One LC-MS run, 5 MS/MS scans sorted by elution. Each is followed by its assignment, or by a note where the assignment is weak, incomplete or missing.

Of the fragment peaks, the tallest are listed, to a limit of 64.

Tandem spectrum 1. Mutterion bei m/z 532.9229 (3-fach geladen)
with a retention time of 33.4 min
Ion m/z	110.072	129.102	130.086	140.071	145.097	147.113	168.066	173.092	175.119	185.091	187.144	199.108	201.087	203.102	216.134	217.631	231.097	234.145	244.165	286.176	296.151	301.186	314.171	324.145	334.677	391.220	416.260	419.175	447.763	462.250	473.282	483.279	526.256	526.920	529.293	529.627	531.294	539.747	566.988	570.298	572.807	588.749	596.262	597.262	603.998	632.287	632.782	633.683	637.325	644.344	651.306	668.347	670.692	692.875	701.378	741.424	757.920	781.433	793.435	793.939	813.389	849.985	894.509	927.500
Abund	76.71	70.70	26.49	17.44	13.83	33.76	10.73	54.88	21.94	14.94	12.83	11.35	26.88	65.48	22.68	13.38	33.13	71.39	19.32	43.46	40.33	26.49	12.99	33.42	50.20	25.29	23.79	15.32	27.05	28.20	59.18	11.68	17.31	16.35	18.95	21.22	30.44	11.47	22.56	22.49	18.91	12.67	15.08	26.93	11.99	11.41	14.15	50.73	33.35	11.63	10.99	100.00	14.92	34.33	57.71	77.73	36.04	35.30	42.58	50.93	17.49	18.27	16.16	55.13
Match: GERLNQDQLDAVSK with an aluminium ion in place of three protons (+23.958 Da) (unlocalised) (low)
Assigned peaks:
  129.102 y1-18
  130.086 y1-17
  147.113 y1
  216.134 y2-18
  234.145 y2
  419.175 b7^2+
  526.920 parent-18^3+
  539.747 b9^2+
  570.298 b5
  588.749 b10-17^2+
  597.262 b10^2+
  632.782 b11^2+

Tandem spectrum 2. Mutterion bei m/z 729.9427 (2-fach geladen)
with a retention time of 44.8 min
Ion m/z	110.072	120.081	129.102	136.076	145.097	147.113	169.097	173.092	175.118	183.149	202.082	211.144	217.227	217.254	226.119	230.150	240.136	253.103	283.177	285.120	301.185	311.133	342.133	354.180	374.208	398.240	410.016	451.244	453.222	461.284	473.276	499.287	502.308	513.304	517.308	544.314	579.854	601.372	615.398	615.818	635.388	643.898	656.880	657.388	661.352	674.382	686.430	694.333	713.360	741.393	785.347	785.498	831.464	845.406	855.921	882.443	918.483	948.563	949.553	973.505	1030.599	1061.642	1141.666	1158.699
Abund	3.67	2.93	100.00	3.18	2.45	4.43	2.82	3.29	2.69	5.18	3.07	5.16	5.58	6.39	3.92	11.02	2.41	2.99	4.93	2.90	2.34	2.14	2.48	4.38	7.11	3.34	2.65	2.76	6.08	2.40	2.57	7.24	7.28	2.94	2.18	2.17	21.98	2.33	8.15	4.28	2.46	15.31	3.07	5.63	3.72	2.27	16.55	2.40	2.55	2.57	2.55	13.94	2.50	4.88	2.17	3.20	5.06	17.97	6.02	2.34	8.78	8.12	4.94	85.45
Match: ATKPLYVALAQRK (high)
Assigned peaks:
  129.102 y1-18
  136.076 Y immonium
  145.097 a2
  147.113 y1
  173.092 b2
  183.149 int PL-28
  211.144 int PL
  230.150 int TK
  283.177 b3-18
  301.185 b3
  374.208 int PLY
  398.240 b4
  473.276 int PLYV
  502.308 y4
  544.314 int PLYVA
  579.854 y10^2+
  615.398 y5
  635.388 y11-17^2+
  643.898 y11^2+
  674.382 b6
  686.430 y6
  785.498 y7
  948.563 y8
  1061.642 y9
  1141.666 y10-17
  1158.699 y10

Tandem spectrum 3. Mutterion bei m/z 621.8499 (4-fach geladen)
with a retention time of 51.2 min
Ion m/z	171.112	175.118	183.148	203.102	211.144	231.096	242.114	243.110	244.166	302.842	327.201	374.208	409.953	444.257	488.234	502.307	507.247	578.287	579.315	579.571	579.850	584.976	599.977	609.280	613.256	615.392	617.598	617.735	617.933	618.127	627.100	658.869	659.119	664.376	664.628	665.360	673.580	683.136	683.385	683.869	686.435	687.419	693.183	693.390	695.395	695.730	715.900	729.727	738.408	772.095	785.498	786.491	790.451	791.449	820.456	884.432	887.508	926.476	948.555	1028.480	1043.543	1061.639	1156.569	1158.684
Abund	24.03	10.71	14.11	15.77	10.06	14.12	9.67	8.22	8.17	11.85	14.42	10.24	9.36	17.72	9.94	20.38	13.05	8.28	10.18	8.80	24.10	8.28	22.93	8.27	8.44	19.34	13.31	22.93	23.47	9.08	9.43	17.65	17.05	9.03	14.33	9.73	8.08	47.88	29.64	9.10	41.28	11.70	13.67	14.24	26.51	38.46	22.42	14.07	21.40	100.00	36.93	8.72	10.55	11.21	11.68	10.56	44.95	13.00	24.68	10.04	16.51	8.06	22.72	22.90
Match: AVTEMN(-17.03)GRIVGSKPLYVALAQRK (medium)
Assigned peaks:
  171.112 b2
  244.166 a3
  374.208 int PLY
  502.307 y4
  579.850 y10^2+
  615.392 y5
  617.598 parent-17^4+
  686.435 y6
  687.419 y12^2+
  695.395 y19^3+
  695.730 y19^3+ isotope
  738.408 y20^3+
  772.095 y21^3+
  785.498 y7
  926.476 b18-18^2+
  948.555 y8
  1061.639 y9
  1158.684 y10

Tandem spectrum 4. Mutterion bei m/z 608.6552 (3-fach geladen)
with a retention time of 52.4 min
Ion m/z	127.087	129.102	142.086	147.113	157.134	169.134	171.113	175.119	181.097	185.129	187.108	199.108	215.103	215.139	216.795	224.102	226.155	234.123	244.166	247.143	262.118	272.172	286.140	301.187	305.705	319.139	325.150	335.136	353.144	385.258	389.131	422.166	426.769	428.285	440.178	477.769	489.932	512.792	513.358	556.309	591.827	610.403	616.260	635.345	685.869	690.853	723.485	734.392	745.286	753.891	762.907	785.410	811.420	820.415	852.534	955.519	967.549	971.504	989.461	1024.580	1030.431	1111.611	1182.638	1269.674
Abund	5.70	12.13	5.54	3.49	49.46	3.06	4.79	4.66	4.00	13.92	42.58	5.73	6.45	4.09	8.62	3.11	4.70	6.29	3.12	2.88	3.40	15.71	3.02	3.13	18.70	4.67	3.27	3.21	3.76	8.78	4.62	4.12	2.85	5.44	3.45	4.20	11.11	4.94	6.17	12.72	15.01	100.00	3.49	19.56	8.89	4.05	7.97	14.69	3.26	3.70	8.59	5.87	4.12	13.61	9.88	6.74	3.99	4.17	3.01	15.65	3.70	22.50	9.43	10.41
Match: AIN(+0.98)GPTSASGDEIPKLPR (high)
Assigned peaks:
  157.134 a2
  171.113 int PT-28
  175.119 y1
  181.097 int PT-18
  185.129 b2
  199.108 int PT
  226.155 int PK
  272.172 y2
  286.140 int IN(+0.98)G
  305.705 y5^2+
  385.258 y3
  389.131 int SGDE
  426.769 y7^2+
  512.792 y9^2+
  513.358 y4
  556.309 y10^2+
  591.827 y11^2+
  610.403 y5
  635.345 y12^2+
  685.869 y13^2+
  723.485 y6
  734.392 y14^2+
  753.891 y15-18^2+
  762.907 y15^2+
  811.420 y16-18^2+
  820.415 y16^2+
  852.534 y7
  967.549 y8
  1024.580 y9
  1111.611 y10
  1182.638 y11
  1269.674 y12

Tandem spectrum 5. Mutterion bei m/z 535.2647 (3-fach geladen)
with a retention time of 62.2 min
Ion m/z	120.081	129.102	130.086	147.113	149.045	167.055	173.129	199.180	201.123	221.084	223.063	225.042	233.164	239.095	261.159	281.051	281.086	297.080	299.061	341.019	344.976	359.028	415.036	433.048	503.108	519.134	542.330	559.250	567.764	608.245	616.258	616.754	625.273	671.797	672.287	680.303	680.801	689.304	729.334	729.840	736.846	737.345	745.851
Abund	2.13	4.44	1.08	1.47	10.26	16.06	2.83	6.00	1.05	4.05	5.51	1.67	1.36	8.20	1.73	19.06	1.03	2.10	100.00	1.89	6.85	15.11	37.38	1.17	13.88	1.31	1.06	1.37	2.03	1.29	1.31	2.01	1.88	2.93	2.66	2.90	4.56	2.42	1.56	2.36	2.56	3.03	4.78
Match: LLQDFFNGKELNK plus a calcium ion in place of two protons (+37.947 Da), site not determined (low)
Assigned peaks:
  120.081 F immonium
  129.102 y1-18
  130.086 y1-17
  147.113 y1
  199.180 a2
  261.159 y2
  559.250 y9-17^2+
  567.764 y9^2+
  625.273 y10^2+
  680.303 y11-18^2+
  680.801 y11-17^2+
  689.304 y11^2+
  729.334 b12^2+
  729.840 b12^2+ isotope
  736.846 y12-18^2+
  737.345 y12-17^2+
  745.851 y12^2+

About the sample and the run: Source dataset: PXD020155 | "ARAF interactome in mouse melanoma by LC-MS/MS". Species: Mus musculus. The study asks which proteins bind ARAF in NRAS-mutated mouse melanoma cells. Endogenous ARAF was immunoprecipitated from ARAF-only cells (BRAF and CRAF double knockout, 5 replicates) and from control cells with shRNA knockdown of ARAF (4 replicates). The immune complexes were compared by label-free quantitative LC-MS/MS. Conditions of this sample: strain: NRAS-mutated mouse melanoma cells; material: cultured melanoma cells; medium: HAM F-12 with 10% fetal bovine serum; extract: anti-ARAF immunoprecipitation, on-bead tryptic digest. The protease here was trypsin. Acquisition: HCD on Q Exactive HF-X.